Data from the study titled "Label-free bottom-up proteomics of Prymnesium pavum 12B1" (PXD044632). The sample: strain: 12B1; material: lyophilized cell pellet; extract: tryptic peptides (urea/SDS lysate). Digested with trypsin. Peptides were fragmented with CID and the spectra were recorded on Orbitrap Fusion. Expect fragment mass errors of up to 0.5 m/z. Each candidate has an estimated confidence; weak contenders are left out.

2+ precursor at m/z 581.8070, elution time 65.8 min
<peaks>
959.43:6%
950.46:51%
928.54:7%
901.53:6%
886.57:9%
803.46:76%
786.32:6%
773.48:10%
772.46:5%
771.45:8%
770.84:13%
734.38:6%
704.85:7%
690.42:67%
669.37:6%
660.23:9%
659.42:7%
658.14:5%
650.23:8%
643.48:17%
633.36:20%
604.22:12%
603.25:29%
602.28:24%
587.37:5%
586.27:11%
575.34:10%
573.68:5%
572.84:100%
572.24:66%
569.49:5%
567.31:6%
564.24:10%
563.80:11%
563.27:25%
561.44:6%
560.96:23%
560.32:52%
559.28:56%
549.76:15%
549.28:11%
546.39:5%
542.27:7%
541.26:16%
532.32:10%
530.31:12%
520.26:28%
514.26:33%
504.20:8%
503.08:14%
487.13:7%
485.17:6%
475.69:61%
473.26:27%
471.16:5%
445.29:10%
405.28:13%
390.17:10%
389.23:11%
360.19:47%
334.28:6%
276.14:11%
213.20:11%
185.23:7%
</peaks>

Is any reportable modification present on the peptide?
Yes, modified as follows: oxidation on M3.

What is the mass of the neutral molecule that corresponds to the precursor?
Computed: 1161.599 Da. Method: (m/z − 1.00728) × 2.

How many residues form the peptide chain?
It contains 11 residues.

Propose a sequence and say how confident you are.
VLM[Oxidation]LGLDNSGK
Estimated probability: 99%
Alternative assignments: none found

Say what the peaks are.
185.23 a2
213.20 b2
360.19 b3
405.28 y4
445.29 a4
473.26 b4
475.69 y9++
520.26 y5
530.31 b5
532.32 y10++
572.84 prec-H2O++
633.36 y6
643.48 b6
690.42 y7
803.46 y8
950.46 y9
959.43 b9